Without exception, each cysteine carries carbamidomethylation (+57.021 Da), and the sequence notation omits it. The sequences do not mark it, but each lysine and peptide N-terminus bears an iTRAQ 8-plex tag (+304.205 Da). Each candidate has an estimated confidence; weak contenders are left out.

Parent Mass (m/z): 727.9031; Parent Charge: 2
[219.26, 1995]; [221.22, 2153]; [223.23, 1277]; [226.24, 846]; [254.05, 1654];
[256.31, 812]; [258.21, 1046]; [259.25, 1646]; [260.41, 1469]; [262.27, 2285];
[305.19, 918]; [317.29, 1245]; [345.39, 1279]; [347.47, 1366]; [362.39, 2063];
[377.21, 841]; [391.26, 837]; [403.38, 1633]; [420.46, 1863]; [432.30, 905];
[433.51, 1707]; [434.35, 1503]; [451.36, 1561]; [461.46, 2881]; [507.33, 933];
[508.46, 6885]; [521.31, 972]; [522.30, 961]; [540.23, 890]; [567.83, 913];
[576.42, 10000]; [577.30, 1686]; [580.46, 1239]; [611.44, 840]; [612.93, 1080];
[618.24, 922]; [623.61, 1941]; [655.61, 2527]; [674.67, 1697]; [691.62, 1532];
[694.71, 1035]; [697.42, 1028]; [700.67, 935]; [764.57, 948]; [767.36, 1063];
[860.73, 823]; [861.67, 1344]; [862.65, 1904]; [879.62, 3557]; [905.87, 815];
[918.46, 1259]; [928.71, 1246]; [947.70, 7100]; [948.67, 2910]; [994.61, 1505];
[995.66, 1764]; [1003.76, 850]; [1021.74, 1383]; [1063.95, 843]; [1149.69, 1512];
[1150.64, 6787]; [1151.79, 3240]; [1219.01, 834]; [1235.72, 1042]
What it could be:
- GVDQQDGK: 0.98
Mods: only the fixed ones | Precursor error: -4.8 ppm | Matched intensity: 38% | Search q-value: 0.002 | Order not shown by the fragments: none
Assignments: 451.36 y1, 508.46 y2, 623.61 y3, 879.62 y5, 994.61 y6, 362.39 b1, 461.46 b2, 576.42 b3, 947.70 b6, 433.51 a2 or y1-18, 577.30 b3 13C, 948.67 b6 13C

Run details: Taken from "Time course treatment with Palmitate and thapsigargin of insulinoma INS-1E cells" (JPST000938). organism=Rattus rattus. Sample conditions: material: INS-1E insulinoma cells; strain: INS-1E. The proteins were cleaved with trypsin. Setup: LTQ Orbitrap Velos, CID. Fragment m/z values are accurate only to about 0.5.